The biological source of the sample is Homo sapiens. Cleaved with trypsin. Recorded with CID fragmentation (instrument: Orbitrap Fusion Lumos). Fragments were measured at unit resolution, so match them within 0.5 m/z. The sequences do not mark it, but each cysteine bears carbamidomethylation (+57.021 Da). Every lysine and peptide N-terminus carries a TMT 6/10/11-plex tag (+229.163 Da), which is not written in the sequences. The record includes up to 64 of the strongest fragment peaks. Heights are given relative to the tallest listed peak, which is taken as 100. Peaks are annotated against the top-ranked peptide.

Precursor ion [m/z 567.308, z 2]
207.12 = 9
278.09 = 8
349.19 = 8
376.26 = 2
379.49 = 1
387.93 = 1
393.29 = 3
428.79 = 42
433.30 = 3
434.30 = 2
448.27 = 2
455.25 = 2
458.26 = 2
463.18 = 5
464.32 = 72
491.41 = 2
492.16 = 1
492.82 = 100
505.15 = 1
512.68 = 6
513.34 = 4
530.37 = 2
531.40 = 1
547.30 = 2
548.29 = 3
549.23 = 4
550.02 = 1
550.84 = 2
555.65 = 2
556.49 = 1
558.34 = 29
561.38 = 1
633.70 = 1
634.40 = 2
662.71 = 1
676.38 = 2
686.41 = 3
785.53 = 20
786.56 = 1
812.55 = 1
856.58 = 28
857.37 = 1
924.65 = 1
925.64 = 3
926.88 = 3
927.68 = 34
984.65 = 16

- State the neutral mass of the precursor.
  M = (m/z − 1.00728) × 2 = 1132.601 Da.

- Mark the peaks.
  927.68 → b7+
558.34 → parent-H2O++
856.58 → b6+
785.53 → b5+
984.65 → b8+
207.12 → y2+
278.09 → y3+
349.19 → y4+
686.41 → b4+
786.56 → b5+ isotope

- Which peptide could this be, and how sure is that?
  EVLDVAAGM, probability 99%

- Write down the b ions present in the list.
  b4, b5, b6, b7 and b8.